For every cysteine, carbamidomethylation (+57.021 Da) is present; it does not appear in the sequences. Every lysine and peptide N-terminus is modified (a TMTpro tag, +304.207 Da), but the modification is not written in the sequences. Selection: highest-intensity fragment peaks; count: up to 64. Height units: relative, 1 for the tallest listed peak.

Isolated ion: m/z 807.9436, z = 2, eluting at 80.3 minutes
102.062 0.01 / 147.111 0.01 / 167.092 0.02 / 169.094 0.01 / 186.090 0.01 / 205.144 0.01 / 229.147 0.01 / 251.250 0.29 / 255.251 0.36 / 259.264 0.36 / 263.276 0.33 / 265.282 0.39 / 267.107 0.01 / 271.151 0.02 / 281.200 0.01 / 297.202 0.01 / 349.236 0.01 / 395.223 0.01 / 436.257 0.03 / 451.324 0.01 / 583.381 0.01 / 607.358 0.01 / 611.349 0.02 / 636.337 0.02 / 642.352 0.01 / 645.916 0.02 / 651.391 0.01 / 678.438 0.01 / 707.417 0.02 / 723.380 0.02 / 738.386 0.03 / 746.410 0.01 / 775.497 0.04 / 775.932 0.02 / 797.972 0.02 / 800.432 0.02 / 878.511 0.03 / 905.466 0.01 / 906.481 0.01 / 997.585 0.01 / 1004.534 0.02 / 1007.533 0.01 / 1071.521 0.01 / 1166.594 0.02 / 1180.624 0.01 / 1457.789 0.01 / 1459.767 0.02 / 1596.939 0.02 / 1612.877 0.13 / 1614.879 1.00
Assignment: MAETPAVCK [fair]
Precursor neutral mass: 1613.873 Da
Identified fragments: 436.26 (b1); 451.32 (y1); 611.35 (y2); 636.34 (b3); 878.51 (y5); 905.47 (b6); 1004.53 (b7); 1614.88 (parent)

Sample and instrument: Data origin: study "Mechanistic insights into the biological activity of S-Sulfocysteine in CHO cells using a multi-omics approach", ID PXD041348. This sample is of Cricetulus griseus origin. Experimental condition: run type: fraction series; strain: CHO-K1 GS; material: cells; extract: tryptic peptides, high pH reversed-phase fraction; fraction: fraction 3. The peptides result from digestion with trypsin. Spectra were acquired on timsTOF Pro.